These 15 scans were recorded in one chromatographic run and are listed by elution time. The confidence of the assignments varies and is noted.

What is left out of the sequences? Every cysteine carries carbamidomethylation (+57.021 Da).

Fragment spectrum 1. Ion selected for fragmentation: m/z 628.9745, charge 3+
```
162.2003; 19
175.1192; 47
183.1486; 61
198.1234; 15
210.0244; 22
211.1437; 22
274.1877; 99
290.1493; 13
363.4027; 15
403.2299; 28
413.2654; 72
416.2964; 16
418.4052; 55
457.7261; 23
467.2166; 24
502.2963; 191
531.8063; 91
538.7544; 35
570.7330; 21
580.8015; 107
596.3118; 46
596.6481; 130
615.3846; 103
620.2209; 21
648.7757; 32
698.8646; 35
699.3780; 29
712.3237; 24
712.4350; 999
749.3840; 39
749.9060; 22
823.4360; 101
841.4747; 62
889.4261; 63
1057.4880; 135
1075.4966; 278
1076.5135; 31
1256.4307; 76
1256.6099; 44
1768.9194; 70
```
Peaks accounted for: 175.1192 [y1 +R] | 274.1877 [y2 +V] | 403.2299 [y3 +E] | 502.2963 [y4 +V] | 615.3846 [y5 +I] | 712.4350 [y6 +P] | 841.4747 [y7 +E] | 290.1493 [b3 +AAF] | 1075.4966 [b10-H3PO4] | 596.3118 [precursor-H3PO4^3] | 183.1486 [internal-PI-CO] | 211.1437 [internal-PI]
Proposed sequence: AAFTKDDS(+79.97)KEPIVEVR
Probability correct: 0.90
Other candidates: AAFT(+79.97)KDDSKEPIVEVR (0.10)
These differ only in where the modification sits.

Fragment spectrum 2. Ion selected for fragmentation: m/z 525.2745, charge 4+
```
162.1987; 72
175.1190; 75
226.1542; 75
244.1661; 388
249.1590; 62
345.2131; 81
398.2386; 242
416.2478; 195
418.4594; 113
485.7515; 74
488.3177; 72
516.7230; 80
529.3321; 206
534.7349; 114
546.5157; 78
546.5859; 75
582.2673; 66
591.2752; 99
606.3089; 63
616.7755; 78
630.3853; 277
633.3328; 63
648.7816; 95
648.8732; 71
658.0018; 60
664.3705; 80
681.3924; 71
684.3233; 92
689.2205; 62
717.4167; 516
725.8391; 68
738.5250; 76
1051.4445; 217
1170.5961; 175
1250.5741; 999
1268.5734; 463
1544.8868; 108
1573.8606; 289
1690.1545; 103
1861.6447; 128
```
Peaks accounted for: 244.1661 [y2 +PK] | 345.2131 [y3 +T] | 416.2478 [y4 +A] | 529.3321 [y5 +L] | 630.3853 [y6 +T] | 717.4167 [y7 +S] | 534.7349 [b9^2] | 591.2752 [b10^2 +L] | 1268.5734 [b11 +S] | 226.1542 [y2-H2O] | 398.2386 [y4-H2O] | 1051.4445 [b9-NH3] | 485.7515 [b9-H3PO4^2] | 582.2673 [b10-H2O^2] | 1170.5961 [b11-H3PO4] | 1250.5741 [b11-H2O] | 725.8391 [b13-H2O^2]
Proposed sequence: KHS(+79.97)PQHATTLSLSTLATPK
Probability correct: 0.85
Other candidates: KHSPQHAT(+79.97)TLSLSTLATPK (0.05)
These differ only in where the modification sits.

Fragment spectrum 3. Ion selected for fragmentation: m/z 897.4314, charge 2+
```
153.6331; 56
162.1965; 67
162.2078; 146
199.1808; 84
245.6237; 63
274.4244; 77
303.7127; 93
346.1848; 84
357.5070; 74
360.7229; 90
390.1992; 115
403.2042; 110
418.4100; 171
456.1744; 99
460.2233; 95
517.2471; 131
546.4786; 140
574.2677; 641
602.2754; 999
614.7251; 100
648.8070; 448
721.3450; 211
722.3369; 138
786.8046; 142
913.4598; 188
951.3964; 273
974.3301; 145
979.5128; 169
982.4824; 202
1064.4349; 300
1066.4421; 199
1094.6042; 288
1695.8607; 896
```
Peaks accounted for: 346.1848 [y4] | 403.2042 [y5 +G] | 460.2233 [y6 +G] | 517.2471 [y7 +G] | 574.2677 [y8 +G]
Proposed sequence: LTLAPKQET(+79.97)TGGGGGGGGR
Probability correct: 0.65
Other candidates: LTLAPKQETT(+79.97)GGGGGGGGR (0.15); LT(+79.97)LAPKQETTGGGGGGGGR (0.10)
These differ only in where the modification sits.

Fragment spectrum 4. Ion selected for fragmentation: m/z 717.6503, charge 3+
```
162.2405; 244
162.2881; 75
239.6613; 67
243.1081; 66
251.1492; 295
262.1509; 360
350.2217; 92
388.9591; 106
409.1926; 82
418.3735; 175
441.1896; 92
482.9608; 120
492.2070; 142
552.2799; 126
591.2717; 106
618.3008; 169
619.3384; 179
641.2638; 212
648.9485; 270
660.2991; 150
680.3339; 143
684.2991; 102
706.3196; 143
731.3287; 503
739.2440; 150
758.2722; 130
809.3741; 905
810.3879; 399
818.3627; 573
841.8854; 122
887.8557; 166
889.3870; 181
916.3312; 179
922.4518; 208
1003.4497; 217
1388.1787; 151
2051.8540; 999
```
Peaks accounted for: 262.1509 [y2 +SR] | 492.2070 [y4 +DD] | 591.2717 [y5 +V] | 758.2722 [y6 +S(+79.97)] | 916.3312 [y8 +SA] | 251.1492 [b2 +IH] | 350.2217 [b3 +V] | 552.2799 [b5 +SD] | 680.3339 [b6 +Q] | 809.3741 [b7 +E] | 922.4518 [b8 +L] | 618.3008 [b11^2 +QNA] | 660.2991 [y6-H3PO4] | 731.3287 [y7-H3PO4] | 818.3627 [y8-H3PO4] | 889.3870 [y9-H3PO4] | 1003.4497 [y10-H3PO4] | 243.1081 [internal-QN]
Proposed sequence: IHVSDQELQNASAS(+79.97)VDDSR
Probability correct: 0.99

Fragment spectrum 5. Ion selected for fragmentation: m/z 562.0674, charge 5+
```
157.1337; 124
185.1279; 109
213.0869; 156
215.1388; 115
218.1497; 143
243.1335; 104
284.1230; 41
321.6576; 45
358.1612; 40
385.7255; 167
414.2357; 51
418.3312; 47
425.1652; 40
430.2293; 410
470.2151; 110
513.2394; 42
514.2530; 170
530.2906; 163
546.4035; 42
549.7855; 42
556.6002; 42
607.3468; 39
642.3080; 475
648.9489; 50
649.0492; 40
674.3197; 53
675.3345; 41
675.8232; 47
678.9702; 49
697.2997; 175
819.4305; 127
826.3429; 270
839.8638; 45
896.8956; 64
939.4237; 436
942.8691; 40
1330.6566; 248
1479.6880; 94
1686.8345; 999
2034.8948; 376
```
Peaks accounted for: 218.1497 [y2 +AK] | 430.2293 [y4 +PD] | 642.3080 [y6 +PD] | 321.6576 [y6^2] | 243.1335 [b2 +IE] | 358.1612 [b3 +D] | 2034.8948 [b17-NH3] | 215.1388 [a2] | 284.1230 [internal-PDA] | 425.1652 [internal-PDPD]
Proposed sequence: IEDPDDKKPEDWDKPENIPDPDAK
Probability correct: 0.60
Other candidates: anything else (0.40)

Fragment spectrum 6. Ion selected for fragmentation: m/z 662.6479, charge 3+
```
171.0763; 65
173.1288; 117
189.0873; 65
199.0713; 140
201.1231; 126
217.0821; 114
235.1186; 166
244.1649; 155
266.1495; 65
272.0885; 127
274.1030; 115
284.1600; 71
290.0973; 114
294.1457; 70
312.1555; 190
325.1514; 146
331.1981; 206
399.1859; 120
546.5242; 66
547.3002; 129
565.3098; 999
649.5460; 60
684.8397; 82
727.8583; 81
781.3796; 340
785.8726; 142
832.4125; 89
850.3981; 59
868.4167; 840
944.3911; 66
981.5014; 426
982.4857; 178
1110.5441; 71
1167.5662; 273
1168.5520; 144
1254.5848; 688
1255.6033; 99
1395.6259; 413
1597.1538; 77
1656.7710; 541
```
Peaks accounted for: 244.1649 [y2 +PK] | 331.1981 [y3 +S] | 565.3098 [y5 +PH] | 781.3796 [y7 +TD] | 868.4167 [y8 +S] | 981.5014 [y9 +L] | 1110.5441 [y10 +E] | 1167.5662 [y11 +G] | 727.8583 [y14^2 +SLS] | 1656.7710 [y16 +SD] | 217.0821 [b2 +ES] | 547.3002 [y5-H2O] | 850.3981 [y8-H2O] | 199.0713 [b2-H2O] | 312.1555 [b3-H2O] | 399.1859 [b4-H2O] | 189.0873 [a2] | 173.1288 [internal-SI-CO] | 201.1231 [internal-SI] | 235.1186 [internal-PH] | 272.0885 [internal-SDS-H2O] | 274.1030 [internal-SGE] | 290.0973 [internal-SDS]
Proposed sequence: ESISDSLSGELSTDPHSPK
Probability correct: 0.99

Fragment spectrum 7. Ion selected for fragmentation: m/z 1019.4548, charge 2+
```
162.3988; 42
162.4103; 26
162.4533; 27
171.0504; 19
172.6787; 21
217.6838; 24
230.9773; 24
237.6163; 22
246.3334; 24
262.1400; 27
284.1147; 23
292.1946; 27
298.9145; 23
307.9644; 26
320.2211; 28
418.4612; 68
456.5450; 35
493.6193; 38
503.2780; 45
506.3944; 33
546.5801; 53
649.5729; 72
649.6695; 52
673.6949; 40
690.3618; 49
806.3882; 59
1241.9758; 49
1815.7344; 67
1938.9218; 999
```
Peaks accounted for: 262.1400 [y2 +DK] | 503.2780 [y4 +LQ] | 806.3882 [y7 +STD]
Proposed sequence: S(+79.97)RSLSESYELSTDLQDK
Probability correct: 0.20
Other candidates: SRSLSES(+79.97)YELSTDLQDK (0.15); SRSLS(+79.97)ESYELSTDLQDK (0.10); SRS(+79.97)LSESYELSTDLQDK (0.10); anything else (0.45)
These differ only in where the modification sits.

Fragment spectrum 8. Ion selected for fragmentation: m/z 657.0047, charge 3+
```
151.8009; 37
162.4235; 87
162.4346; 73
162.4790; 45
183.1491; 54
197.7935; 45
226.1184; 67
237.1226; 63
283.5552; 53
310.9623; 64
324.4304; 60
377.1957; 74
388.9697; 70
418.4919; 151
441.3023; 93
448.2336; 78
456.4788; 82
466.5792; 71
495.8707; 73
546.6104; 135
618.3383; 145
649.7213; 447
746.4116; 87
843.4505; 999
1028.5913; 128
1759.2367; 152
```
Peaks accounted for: 377.1957 [y3 +MAR] | 448.2336 [y4 +A] | 618.3383 [y6 +GL] | 843.4505 [y8 +PQ] | 226.1184 [b2-H2O]
Proposed sequence: DKKLS(+79.97)PITYPQGLAMAR
Probability correct: 0.80
Other candidates: DKKLSPIT(+79.97)YPQGLAMAR (0.10)
These differ only in where the modification sits.

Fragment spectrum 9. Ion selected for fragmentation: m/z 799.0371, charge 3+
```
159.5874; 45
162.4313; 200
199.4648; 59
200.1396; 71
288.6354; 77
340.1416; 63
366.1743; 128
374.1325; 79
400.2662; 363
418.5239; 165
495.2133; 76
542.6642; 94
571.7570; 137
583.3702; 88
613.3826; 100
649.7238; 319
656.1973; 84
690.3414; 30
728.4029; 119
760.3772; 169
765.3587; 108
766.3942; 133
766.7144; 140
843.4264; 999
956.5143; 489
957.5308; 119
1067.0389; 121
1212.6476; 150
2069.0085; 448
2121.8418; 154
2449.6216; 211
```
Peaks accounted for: 400.2662 [y3 +PKR] | 613.3826 [y5 +NV] | 728.4029 [y6 +D] | 843.4264 [y7 +D] | 956.5143 [y8 +I] | 1212.6476 [y11 +GAQ] | 366.1743 [b3 +DLH] | 495.2133 [b4 +E] | 2069.0085 [y19-H3PO4] | 571.7570 [b11-H3PO4^2]
Proposed sequence: DLHESSFSLS(+79.97)GAQIDDNVPKR
Probability correct: 0.30
Other candidates: DLHESSFS(+79.97)LSGAQIDDNVPKR (0.25); DLHESS(+79.97)FSLSGAQIDDNVPKR (0.20); DLHES(+79.97)SFSLSGAQIDDNVPKR (0.20)
These differ only in where the modification sits.

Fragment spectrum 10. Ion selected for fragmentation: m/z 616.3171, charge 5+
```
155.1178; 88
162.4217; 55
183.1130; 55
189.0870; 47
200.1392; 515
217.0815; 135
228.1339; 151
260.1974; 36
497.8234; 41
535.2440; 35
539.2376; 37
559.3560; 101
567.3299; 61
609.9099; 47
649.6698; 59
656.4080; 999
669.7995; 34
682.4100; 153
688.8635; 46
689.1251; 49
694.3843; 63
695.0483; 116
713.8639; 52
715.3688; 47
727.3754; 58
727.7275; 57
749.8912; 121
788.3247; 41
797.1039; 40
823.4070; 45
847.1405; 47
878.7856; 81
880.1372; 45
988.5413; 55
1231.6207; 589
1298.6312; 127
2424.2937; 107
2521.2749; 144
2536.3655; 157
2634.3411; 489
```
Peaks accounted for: 559.3560 [y5] | 656.4080 [y6 +P] | 497.8234 [y9^2 +PLK] | 2521.2749 [y22] | 2634.3411 [y23 +I] | 878.7856 [y23^3] | 228.1339 [b2 +NL] | 2536.3655 [y23-H3PO4] | 200.1392 [a2] | 189.0870 [internal-SE-CO] | 217.0815 [internal-SE]
Proposed sequence: NLSEIENVHGYVSHSHIS(+79.97)PLKPALVTR
Probability correct: 0.40
Other candidates: NLSEIENVHGY(+79.97)VSHSHISPLKPALVTR (0.05); NLSEIENVHGYVS(+79.97)HSHISPLKPALVTR (0.05); NLSEIENVHGYVSHS(+79.97)HISPLKPALVTR (0.05); anything else (0.45)
These differ only in where the modification sits.

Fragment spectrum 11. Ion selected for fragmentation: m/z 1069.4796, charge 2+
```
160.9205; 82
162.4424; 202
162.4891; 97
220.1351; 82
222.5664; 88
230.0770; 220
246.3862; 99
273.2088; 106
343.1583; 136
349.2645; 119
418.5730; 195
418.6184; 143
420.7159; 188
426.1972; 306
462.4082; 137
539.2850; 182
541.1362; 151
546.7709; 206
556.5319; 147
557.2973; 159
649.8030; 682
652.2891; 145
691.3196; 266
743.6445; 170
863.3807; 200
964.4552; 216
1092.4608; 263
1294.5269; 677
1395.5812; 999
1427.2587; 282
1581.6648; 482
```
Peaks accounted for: 691.3196 [y6] | 863.3807 [y8 +GD] | 1092.4608 [y10 +TQ] | 1294.5269 [y12 +SD] | 1395.5812 [y13 +T] | 1581.6648 [y14 +W] | 230.0770 [b2 +DN] | 343.1583 [b3 +L] | 557.2973 [b5 +TL] | 426.1972 [b4-H2O] | 539.2850 [b5-H2O]
Proposed sequence: DNLTLWTSDTQGDGEEQTK
Probability correct: 0.90

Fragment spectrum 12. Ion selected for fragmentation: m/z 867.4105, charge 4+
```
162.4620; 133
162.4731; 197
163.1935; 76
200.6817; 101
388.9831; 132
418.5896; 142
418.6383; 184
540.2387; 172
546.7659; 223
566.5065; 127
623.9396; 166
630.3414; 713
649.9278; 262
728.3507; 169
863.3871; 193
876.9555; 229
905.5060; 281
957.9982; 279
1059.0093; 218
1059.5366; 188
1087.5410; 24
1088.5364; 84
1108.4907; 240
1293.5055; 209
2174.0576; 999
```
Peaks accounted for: 630.3414 [y6] | 905.5060 [y8 +FK] | 957.9982 [y17^2] | 1059.0093 [y19^2 +SD] | 2174.0576 [y20 +G] | 1087.5410 [y20^2] | 1108.4907 [b10]
Proposed sequence: VDYRTEDGTANAGSDYEFAEGTLVFKPGETVK
Probability correct: 0.60
Other candidates: anything else (0.40)

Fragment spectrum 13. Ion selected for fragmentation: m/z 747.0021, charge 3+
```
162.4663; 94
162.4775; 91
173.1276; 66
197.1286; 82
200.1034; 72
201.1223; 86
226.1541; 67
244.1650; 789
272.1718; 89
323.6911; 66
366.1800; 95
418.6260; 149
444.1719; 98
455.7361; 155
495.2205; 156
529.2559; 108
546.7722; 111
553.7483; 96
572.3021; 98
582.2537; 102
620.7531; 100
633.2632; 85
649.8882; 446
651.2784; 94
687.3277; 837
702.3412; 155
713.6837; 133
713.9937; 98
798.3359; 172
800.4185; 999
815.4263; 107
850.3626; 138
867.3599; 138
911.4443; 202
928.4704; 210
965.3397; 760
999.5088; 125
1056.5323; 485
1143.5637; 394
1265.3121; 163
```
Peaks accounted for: 244.1650 [y2 +PK] | 572.3021 [y5 +DNV] | 687.3277 [y6 +D] | 800.4185 [y7 +I] | 928.4704 [y8 +Q] | 999.5088 [y9 +A] | 1056.5323 [y10 +G] | 1143.5637 [y11 +S] | 366.1800 [b3 +DLH] | 495.2205 [b4 +E] | 582.2537 [b5 +S] | 620.7531 [b11^2] | 226.1541 [y2-H2O] | 911.4443 [y8-NH3] | 455.7361 [y8-H2O^2] | 651.2784 [b6-H3PO4] | 798.3359 [b7-H3PO4] | 965.3397 [b8-H2O] | 201.1223 [a2] | 197.1286 [internal-VP] | 200.1034 [internal-AQ] | 444.1719 [internal-DDNV]
Proposed sequence: DLHESS(+79.97)FSLSGAQIDDNVPK
Probability correct: 0.85
Other candidates: DLHES(+79.97)SFSLSGAQIDDNVPK (0.10)
These differ only in where the modification sits.

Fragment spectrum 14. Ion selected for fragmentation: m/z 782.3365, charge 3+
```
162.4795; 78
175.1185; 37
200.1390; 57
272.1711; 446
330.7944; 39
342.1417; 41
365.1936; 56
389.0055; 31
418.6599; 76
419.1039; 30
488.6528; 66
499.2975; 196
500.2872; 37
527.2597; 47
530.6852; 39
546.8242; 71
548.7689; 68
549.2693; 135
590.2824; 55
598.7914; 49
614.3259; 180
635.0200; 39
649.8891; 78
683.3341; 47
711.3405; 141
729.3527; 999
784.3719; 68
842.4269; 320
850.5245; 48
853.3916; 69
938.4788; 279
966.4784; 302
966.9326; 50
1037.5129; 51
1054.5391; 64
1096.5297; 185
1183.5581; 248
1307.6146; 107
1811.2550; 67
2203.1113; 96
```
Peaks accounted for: 175.1185 [y1 +R] | 272.1711 [y2 +P] | 499.2975 [y4 +NI] | 614.3259 [y5 +D] | 729.3527 [y6 +D] | 842.4269 [y7 +I] | 365.1936 [b3 +NLH] | 784.3719 [b7] | 711.3405 [y6-H2O] | 1096.5297 [y10-H3PO4] | 548.7689 [y10-H3PO4^2] | 1183.5581 [y11-H3PO4] | 853.3916 [b8-H3PO4] | 966.4784 [b9-H3PO4] | 527.2597 [b10-H3PO4^2] | 200.1390 [a2]
Proposed sequence: NLHQSGFS(+79.97)LSGS(+79.97)QIDDNIPR
Probability correct: 0.90
Other candidates: NLHQS(+79.97)GFSLSGS(+79.97)QIDDNIPR (0.05)
These differ only in where the modification sits.

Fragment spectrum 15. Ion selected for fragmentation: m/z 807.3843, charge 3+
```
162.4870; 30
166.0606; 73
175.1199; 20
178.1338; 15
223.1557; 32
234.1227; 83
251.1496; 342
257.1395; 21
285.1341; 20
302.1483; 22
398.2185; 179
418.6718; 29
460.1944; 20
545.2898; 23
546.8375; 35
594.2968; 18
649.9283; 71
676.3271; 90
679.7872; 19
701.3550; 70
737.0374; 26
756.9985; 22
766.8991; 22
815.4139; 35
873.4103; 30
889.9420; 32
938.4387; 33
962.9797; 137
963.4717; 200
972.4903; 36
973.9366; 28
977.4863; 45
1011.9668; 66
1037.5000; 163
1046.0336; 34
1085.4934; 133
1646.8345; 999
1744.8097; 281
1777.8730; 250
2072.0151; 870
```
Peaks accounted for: 175.1199 [y1 +R] | 594.2968 [y4 +QQY] | 1744.8097 [y15] | 938.4387 [y16^2 +M] | 1011.9668 [y17^2 +F] | 1085.4934 [y18^2 +F] | 251.1496 [b2 +LH] | 398.2185 [b3 +F] | 545.2898 [b4 +F] | 676.3271 [b5 +M] | 977.4863 [b8 +PGF] | 963.4717 [y8-H3PO4] | 1646.8345 [y15-H3PO4] | 1777.8730 [y16-H3PO4] | 962.9797 [y17-H3PO4^2] | 2072.0151 [y18-H3PO4] | 223.1557 [a2] | 257.1395 [internal-HF-CO] | 285.1341 [internal-HF] | 302.1483 [internal-PGF]
Proposed sequence: LHFFMPGFAPLTSRGS(+79.97)QQYR
Probability correct: 0.50
Other candidates: LHFFMPGFAPLTS(+79.97)RGSQQYR (0.35); LHFFMPGFAPLT(+79.97)SRGSQQYR (0.05)
These differ only in where the modification sits.

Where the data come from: Species: Carassius carassius. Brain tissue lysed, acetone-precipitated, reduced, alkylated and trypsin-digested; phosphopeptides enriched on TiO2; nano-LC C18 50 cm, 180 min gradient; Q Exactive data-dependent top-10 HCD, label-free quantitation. Sample details: material: brain; extract: phosphopeptides (TiO2 enrichment). Peptides were generated by digestion with trypsin. The data come from Q Exactive.